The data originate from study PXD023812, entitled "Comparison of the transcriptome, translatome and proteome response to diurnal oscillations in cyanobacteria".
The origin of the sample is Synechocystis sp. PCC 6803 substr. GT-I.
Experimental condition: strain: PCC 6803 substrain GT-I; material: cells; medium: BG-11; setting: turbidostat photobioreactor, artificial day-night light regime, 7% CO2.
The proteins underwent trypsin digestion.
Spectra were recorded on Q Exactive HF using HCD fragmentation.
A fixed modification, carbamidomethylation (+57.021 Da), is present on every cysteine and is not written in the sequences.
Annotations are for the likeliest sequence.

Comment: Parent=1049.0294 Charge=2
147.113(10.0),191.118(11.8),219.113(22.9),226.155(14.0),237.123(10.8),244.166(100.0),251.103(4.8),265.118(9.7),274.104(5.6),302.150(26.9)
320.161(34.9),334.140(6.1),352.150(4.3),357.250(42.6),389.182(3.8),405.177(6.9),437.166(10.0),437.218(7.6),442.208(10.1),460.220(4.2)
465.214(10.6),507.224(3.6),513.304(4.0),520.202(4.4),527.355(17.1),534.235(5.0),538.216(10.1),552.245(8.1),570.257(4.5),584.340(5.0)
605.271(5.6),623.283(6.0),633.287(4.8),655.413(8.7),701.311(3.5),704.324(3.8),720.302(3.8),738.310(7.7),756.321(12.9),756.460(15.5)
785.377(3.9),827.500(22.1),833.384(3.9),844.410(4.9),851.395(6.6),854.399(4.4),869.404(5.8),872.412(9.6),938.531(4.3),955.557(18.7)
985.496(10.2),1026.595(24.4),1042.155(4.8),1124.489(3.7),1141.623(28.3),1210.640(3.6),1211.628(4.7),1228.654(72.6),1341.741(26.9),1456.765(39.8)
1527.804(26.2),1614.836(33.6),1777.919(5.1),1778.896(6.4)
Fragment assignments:
ion	m/z
y1 +K	147.11
y2 +P	244.17
y3 +I	357.25
y5 +GI	527.36
y6 +Q	655.41
y7 +T	756.46
y8 +A	827.50
y9 +Q	955.56
y10 +A	1026.60
y11 +D	1141.62
y12 +S	1228.65
y13 +L	1341.74
y14 +D	1456.77
y15 +A	1527.80
y16 +S	1614.84
b2 +AF	219.11
b3 +T	320.16
b5 +YS	570.26
b7 +AD	756.32
b8 +L	869.40
y2-H2O	226.16
y9-NH3	938.53
y12-H2O	1210.64
y12-NH3	1211.63
b3-H2O	302.15
b4-H2O	465.21
b5-H2O	552.25
b6-H2O	623.28
b7-H2O	738.31
b8-H2O	851.40
b11-H2O	1124.49
a2	191.12
internal-TY-CO	237.12
internal-YS	251.10
internal-TY	265.12
internal-SAD	274.10
internal-TYS-H2O	334.14
internal-TYS	352.15
internal-YSAD	437.17
Call: AFTYSADLSDAQATQGIIPK [near certain]
Modified residues: none
Theoretical neutral mass: 2096.0426 Da
Precursor mass error: +0.8 ppm
Matched intensity: 84%
Cleavages seen: 17 of 19
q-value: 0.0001
Protein: Glucose dehydrogenase (gdh, P73684)
Taxon: Synechocystis sp.
Observed mass: 2096.044 Da
Stretches of unproven order: A1-F2, G16-I17